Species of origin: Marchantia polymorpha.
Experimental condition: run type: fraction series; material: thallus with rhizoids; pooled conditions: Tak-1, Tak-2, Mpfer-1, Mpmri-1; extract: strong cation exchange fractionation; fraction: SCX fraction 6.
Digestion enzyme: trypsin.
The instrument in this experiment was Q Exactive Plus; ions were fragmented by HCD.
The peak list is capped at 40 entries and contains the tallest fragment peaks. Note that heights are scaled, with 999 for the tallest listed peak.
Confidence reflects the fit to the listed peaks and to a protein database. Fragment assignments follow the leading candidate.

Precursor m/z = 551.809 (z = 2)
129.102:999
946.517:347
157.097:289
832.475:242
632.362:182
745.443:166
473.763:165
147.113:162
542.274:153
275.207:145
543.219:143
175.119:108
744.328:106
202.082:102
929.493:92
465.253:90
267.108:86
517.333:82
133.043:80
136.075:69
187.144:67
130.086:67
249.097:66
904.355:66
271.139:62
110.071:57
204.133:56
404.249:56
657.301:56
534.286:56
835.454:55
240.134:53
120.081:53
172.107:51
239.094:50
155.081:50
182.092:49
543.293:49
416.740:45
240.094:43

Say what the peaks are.
147.11 y1 | 275.21 y2 | 404.25 y3 | 517.33 y4 | 632.36 y5 | 745.44 y6 | 832.48 y7 | 416.74 y7 2+ | 946.52 y8 | 473.76 y8 2+ | 157.10 b2 | 271.14 b3 | 130.09 y1-NH3 | 929.49 y8-NH3 | 465.25 y8-NH3 2+ | 129.10 a2 | 543.29 precursor-NH3 2+ | 202.08 int NS

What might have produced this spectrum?
1. GVNSLDIEKK | secure
Probable co-eluting peptide: QAC[+57.0215]SDGFYR (2+, m/z 552.23): 175.12 y1 | 542.27 y4 | 657.30 y5 | 744.33 y6 | 904.36 y7